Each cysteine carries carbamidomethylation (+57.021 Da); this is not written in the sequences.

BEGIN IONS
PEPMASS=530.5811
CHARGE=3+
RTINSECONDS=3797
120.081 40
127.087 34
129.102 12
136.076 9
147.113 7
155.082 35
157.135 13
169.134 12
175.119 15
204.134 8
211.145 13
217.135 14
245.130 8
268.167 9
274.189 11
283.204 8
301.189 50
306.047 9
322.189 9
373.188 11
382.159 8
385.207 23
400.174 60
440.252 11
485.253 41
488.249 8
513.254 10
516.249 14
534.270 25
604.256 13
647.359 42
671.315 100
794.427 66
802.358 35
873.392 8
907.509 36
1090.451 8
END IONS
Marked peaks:
* 175.119 = y1 +R
* 322.189 = y2 +F
* 485.253 = y3 +Y
* 671.315 = y5 +GE
* 802.358 = y6 +M
* 873.392 = y7 +A
* 1090.451 = y9 +GC
* 157.135 = a2
* 373.188 = internal PFAG
* 604.256 = internal PFAGCA
* 120.081 = imm F
* 136.076 = imm Y
Rank 1: LAPFAGCAMGEYFR (99%)
Monoisotopic mass: 1588.7167 Da | Error: +3.0 ppm | Share of listed intensity explained: 36% | Bond coverage: 7 of 13 | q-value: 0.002 | Protein match: ATP synthase subunit alpha (atpA, Q57B86) | Position in protein: 245-258 | Protein's organism: Brucella abortus | Precursor neutral mass: 1588.721 Da | Peptide ends: one end was not made by the enzyme

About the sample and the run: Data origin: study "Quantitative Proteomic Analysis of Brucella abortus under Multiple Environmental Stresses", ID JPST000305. Sample origin: Brucella abortus. Enzyme: trypsin. Data were collected on Q Exactive.